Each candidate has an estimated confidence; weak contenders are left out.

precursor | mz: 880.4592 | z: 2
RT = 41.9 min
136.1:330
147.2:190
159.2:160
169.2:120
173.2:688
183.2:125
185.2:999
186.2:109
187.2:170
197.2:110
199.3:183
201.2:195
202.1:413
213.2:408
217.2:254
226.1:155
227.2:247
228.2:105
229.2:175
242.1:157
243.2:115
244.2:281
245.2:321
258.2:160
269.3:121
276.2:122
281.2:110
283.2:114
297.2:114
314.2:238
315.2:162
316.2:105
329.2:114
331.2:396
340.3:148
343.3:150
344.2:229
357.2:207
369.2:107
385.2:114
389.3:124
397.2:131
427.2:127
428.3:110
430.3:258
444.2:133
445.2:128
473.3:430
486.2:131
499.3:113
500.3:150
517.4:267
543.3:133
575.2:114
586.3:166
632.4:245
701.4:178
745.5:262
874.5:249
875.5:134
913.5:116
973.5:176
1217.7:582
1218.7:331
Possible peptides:
  IVSNEPFVEIDQLEK, firm, 99%
Chemical formula: C79H126N18O27; Error: -0.1 ppm; Intensity explained: 33%; Source protein: Sarcolemmal membrane-associated protein (413046, A0A7M7GAM3); Organism: Apis mellifera; Precursor neutral mass: 1758.904 Da; Residues whose order the peaks leave open: I1-V2, S3-E5, P6-F7
Marked peaks:
136.1:330 [none]
147.2:190 [y1]
159.2:160 [none]
169.2:120 [none]
173.2:688 [none]
183.2:125 [none]
185.2:999 [a2]
186.2:109 [none]
187.2:170 [none]
197.2:110 [none]
199.3:183 [none]
201.2:195 [none]
202.1:413 [none]
213.2:408 [b2]
217.2:254 [none]
226.1:155 [none]
227.2:247 [none]
228.2:105 [none]
229.2:175 [none]
242.1:157 [none]
243.2:115 [none]
244.2:281 [none]
245.2:321 [none]
258.2:160 [y2-H2O]
269.3:121 [none]
276.2:122 [y2]
281.2:110 [none]
283.2:114 [none]
297.2:114 [none]
314.2:238 [none]
315.2:162 [none]
316.2:105 [none]
329.2:114 [none]
331.2:396 [none]
340.3:148 [none]
343.3:150 [none]
344.2:229 [none]
357.2:207 [none]
369.2:107 [none]
385.2:114 [none]
389.3:124 [y3]
397.2:131 [b4-NH3]
427.2:127 [none]
428.3:110 [none]
430.3:258 [none]
444.2:133 [none]
445.2:128 [none]
473.3:430 [none]
486.2:131 [none]
499.3:113 [none]
500.3:150 [none]
517.4:267 [y4]
543.3:133 [b5]
575.2:114 [none]
586.3:166 [none]
632.4:245 [y5]
701.4:178 [none]
745.5:262 [y6]
874.5:249 [y7]
875.5:134 [y7 13C]
913.5:116 [none]
973.5:176 [y8]
1217.7:582 [y10]
1218.7:331 [y10 13C]

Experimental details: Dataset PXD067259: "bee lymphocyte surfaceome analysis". Sample organism: Apis mellifera. Sample conditions: material: hemocytes; extract: cell-surface tryptic shaving peptides. Digestion of the proteins employed trypsin. Spectra were acquired by HCD fragmentation; the instrument was Orbitrap Exploris 240. MS2 resolution: low (0.5 m/z tolerance).